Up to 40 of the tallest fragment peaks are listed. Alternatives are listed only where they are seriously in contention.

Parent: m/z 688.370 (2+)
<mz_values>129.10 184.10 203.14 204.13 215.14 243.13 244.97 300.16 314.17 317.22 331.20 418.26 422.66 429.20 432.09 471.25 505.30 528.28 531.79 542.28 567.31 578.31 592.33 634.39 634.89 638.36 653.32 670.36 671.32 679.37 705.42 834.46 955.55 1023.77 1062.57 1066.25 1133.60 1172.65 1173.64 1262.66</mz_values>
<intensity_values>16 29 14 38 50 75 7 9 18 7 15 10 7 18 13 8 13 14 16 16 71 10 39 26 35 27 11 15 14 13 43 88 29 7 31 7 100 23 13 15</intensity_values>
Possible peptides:
  LEAK[+100.0160]ELSSTIGK: 0.99
Elemental formula: C59H102N14O23; Backbone bonds with an ion: 10 of 11; Measured neutral mass: 1374.725 Da
Peak labels: 129.10 [y1-18], 204.13 [y2], 215.14 [a2], 243.13 [b2], 314.17 [b3], 317.22 [y3], 418.26 [y4], 429.20 [internal EAK[+100.0160]], 471.25 [internal K[+100.0160]EL], 505.30 [y5], 531.79 [y9^2], 542.28 [b4], 567.31 [y10^2], 592.33 [y6], 653.32 [b5-18], 671.32 [b5], 679.37 [parent-18^2], 705.42 [y7], 834.46 [y8], 1062.57 [y9], 1133.60 [y10], 1262.66 [y11]

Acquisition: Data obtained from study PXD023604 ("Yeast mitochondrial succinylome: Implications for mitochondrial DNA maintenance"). Organism: Saccharomyces cerevisiae. The sample: material: mitochondria (mitoplasts); genotype: wild type; extract: anti-succinyllysine enrichment. The proteins had been digested by trypsin. Data were collected with HCD fragmentation on LTQ Orbitrap Elite.